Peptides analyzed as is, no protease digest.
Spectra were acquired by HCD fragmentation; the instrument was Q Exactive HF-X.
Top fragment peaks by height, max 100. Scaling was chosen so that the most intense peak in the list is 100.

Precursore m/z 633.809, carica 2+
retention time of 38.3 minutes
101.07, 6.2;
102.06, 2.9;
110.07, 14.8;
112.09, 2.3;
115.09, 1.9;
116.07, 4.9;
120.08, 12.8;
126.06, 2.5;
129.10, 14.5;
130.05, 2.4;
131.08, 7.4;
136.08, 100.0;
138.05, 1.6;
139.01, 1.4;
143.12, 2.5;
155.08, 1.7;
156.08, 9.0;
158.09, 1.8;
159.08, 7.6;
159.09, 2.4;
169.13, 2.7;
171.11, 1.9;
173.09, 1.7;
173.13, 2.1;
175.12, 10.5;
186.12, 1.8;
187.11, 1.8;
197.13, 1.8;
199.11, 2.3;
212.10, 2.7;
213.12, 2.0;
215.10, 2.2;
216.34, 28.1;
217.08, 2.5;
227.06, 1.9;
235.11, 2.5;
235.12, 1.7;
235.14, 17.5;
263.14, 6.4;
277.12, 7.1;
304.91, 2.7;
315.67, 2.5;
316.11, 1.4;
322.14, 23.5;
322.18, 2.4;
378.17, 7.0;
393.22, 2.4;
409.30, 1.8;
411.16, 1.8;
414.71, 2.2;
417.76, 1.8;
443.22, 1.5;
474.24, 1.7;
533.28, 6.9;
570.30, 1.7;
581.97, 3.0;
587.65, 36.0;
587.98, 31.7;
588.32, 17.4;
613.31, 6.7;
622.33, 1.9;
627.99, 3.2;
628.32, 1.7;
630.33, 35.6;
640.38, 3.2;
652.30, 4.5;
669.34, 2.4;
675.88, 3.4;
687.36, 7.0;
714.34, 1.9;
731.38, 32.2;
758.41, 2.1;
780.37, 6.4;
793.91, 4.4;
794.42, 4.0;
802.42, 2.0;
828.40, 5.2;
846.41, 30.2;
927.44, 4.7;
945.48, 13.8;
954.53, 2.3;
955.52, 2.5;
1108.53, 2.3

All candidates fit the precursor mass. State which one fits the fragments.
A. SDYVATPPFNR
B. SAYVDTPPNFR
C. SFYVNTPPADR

(B)

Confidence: 99%
Assigned peaks: {"112.09": "imm R-NH3", "120.08": "imm F", "131.08": "a2", "136.08": "imm Y", "158.09": "y1-NH3", "159.08": "b2", "171.11": "int. TP-CO", "175.12": "y1", "187.11": "int. VD-CO", "199.11": "int. TP", "212.10": "int. PN", "215.10": "int. VD", "217.08": "int. DT", "235.11": "int. AY", "235.14": "int. YV-CO", "263.14": "int. YV", "315.67": "y5²⁺", "322.14": "b3", "322.18": "y2", "378.17": "int. YVD", "414.71": "y7-H2O²⁺", "533.28": "y4", "613.31": "y5-NH3", "630.33": "y5", "731.38": "y6", "828.40": "y7-H2O", "846.41": "y7", "945.48": "y8", "1108.53": "y9"}